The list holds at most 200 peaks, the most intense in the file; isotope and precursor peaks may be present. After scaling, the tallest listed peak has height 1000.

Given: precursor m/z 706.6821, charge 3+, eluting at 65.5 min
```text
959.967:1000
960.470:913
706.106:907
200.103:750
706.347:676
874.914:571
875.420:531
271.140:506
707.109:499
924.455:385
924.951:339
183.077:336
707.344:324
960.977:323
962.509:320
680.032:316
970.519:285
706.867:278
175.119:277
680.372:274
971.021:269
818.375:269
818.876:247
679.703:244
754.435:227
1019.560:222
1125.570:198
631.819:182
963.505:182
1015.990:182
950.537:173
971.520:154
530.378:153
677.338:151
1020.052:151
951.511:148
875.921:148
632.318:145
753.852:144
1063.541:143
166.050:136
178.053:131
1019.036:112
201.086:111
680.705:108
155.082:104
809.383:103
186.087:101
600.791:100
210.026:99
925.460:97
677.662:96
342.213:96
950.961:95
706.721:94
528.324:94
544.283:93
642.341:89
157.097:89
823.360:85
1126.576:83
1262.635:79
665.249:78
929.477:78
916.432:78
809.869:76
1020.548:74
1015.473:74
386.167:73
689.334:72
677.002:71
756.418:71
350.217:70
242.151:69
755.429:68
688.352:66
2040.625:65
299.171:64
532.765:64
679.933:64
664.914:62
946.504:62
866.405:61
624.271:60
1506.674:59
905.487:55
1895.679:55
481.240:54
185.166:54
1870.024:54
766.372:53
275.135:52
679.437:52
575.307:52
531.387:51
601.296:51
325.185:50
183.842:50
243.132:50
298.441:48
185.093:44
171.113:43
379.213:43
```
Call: AQAVLEEDHYGMEDVKKR, probability 99%
Matched intensity: 48% | Cleavages seen: 12 of 17 | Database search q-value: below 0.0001 | Neutral mass: 2117.024 Da | Order not shown by the fragments: A1-Q2, M12-D14, V15-K17
Fragment ions:
m/z 171.113: int AV
m/z 175.119: y1
m/z 183.077: b2-NH3
m/z 200.103: b2
m/z 243.132: int LE
m/z 271.140: b3
m/z 299.171: int QAV
m/z 379.213: y6-NH3^2+
m/z 530.378: y4
m/z 631.819: y10^2+
m/z 632.318: y10^2+ M+1
m/z 689.334: y11^2+
m/z 753.852: y12^2+
m/z 809.869: y13-NH3^2+
m/z 818.375: y13^2+
m/z 818.876: y13^2+ M+1
m/z 866.405: y14-NH3^2+
m/z 874.914: y14^2+
m/z 875.420: y14^2+ M+1
m/z 875.921: y14^2+ M+2
m/z 905.487: y7
m/z 924.455: y15^2+
m/z 924.951: y15^2+ M+1
m/z 925.460: y15^2+ M+2
m/z 950.961: y16-H2O^2+
m/z 959.967: y16^2+
m/z 960.470: y16^2+ M+1
m/z 960.977: y16^2+ M+2
m/z 962.509: y8
m/z 963.505: y8 M+1
m/z 1125.570: y9
m/z 1126.576: y9 M+1
m/z 1262.635: y10

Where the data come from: Species in the dataset: Homo sapiens and Mus musculus. Enzyme used for proteolysis: trypsin. The data come from Q Exactive.